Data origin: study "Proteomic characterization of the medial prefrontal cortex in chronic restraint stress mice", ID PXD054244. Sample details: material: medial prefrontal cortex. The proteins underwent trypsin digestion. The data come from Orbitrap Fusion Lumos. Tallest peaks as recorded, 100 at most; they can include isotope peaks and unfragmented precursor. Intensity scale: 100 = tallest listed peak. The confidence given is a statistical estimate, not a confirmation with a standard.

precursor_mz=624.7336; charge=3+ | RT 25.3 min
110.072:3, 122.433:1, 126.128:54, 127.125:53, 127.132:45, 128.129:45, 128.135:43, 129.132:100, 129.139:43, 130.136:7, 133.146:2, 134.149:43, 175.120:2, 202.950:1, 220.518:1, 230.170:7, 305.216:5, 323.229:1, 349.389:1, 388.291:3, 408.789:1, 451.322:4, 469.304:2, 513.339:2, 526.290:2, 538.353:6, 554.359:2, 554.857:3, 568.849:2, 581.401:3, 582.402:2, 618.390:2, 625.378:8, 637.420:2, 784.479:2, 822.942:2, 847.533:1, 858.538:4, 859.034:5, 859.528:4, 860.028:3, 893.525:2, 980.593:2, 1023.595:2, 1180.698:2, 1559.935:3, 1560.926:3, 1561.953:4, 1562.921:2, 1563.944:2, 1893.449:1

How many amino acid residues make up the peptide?
Residues: 8.

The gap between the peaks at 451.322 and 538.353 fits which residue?
The residue matching the gap of 87.031 is serine (S), residue mass 87.032.

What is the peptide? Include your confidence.
1) (tmtpro)-K(tmtpro)IEQQVSK(tmtpro) [confident]

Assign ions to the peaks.
451.322 is y1, 538.353 is y2, 637.420 is y3, 893.525 is y5, 554.359 is b4 2+, 618.390 is b5 2+, 305.216 is whole tag, 126.128 is tag reporter, 127.125 is tag reporter, 127.132 is tag reporter, 128.129 is tag reporter, 128.135 is tag reporter, 129.132 is tag reporter, 129.139 is tag reporter, 130.136 is tag reporter, 133.146 is tag reporter, 134.149 is tag reporter